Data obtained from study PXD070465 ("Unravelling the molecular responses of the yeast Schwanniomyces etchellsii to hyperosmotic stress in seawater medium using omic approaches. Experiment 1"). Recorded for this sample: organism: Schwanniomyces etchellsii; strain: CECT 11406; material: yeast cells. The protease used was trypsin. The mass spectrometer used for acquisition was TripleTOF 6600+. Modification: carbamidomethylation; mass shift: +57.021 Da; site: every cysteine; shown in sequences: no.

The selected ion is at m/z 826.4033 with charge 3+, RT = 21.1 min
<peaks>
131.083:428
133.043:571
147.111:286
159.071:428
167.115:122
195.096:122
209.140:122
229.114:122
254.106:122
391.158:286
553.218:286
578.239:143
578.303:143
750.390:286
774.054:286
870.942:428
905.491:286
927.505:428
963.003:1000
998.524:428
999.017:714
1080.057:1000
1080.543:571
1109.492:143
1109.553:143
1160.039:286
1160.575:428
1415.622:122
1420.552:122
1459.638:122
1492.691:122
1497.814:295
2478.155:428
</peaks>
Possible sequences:
- SACYAALQDHENVIKDTTEAIK (prob. 90%)
Modified residues: only the fixed ones | Molecular formula: C105H169N29O38S | Calculated mass: 2476.1904 Da | Matched intensity: 55% | Backbone bonds with an ion: 9 of 21
Fragment matches:
131.083: a2
133.043: imm C(cam)
147.111: y1
553.218: b5
870.942: y15²⁺
905.491: y8
963.003: y17²⁺
998.524: y18²⁺
999.017: y18²⁺ iso1
1080.057: y19²⁺
1109.492: b20²⁺
1459.638: b13
1497.814: y13